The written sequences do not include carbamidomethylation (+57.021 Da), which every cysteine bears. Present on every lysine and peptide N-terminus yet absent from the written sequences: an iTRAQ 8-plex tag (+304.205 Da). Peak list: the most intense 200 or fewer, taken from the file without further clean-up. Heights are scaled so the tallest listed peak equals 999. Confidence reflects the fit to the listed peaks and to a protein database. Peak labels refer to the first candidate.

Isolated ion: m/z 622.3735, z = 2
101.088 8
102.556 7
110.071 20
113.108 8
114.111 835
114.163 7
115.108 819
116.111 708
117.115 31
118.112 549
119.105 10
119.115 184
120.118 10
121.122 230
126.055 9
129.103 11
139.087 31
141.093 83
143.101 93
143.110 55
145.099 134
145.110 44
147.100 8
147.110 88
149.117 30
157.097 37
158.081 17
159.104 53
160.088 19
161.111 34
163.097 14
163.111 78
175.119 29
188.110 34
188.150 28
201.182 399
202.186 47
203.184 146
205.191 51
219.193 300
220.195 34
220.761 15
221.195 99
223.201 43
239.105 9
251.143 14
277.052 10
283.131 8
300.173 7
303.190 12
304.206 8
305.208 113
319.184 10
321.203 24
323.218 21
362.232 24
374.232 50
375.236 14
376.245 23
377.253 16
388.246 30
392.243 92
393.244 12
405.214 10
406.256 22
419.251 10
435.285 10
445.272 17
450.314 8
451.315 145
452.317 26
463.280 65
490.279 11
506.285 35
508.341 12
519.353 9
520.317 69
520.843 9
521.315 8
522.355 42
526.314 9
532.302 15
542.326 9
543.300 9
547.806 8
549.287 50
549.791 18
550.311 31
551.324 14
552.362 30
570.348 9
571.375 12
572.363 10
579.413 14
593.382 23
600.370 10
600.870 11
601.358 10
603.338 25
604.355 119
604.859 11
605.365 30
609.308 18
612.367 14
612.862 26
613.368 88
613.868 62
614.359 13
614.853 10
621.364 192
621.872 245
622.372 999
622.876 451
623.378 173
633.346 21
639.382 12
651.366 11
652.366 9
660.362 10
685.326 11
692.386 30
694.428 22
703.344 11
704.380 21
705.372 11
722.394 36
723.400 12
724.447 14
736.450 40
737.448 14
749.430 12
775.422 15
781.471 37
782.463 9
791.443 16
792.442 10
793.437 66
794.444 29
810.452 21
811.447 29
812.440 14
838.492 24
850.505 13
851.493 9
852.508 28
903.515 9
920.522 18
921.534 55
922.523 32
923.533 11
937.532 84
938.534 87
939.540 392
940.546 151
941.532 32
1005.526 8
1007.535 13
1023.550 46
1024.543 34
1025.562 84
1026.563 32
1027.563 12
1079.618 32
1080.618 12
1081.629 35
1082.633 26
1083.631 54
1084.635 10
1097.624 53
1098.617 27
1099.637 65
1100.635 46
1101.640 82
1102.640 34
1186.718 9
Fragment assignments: y1 +K = 451.315; y2 +A = 522.355; y3 +A = 593.382; y4 +T = 694.428; y5 +S = 781.471; y6 +A = 852.508; b1 +S = 392.243; b2 +A = 463.280; b3 +S = 550.311; b4 +T = 651.366; b5 +A = 722.394; b6 +A = 793.437; b2-H2O = 445.272; b3-H2O = 532.302; b4-H2O = 633.346; b5-H2O = 704.380; b6-H2O = 775.422; a2 = 435.285; precursor-H2O^2+ = 613.368; precursor^2+ = 622.372; reporter ion = 113.108; reporter ion = 114.111; reporter ion = 115.108; reporter ion = 116.111; reporter ion = 117.115; reporter ion = 118.112; reporter ion = 119.105; reporter ion = 119.115; reporter ion = 120.118; reporter ion = 121.122; b1 13C = 393.244; y1 13C = 452.317; precursor-H2O^2+ 13C = 613.868; precursor^2+ 13C = 622.876; precursor^2+ 13C2 = 623.378; b4 13C = 652.366; b5 13C = 723.400; b6 13C = 794.444
Assignment: SASTAAK
Match confidence: 99%
Molecular formula: C39[13C]14H94N14[15N]2O17
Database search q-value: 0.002
Organism: Penaeus vannamei
Precursor neutral mass: 1242.732 Da
Cleavage: one end was not made by the enzyme
Order taken from the database: none

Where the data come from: The sample originates from Penaeus vannamei. Sample details: material: hepatopancreas; treatment: white spot syndrome virus infection; time: 12 h post infection. Protein digestion was performed with trypsin. Data acquired on Q Exactive HF.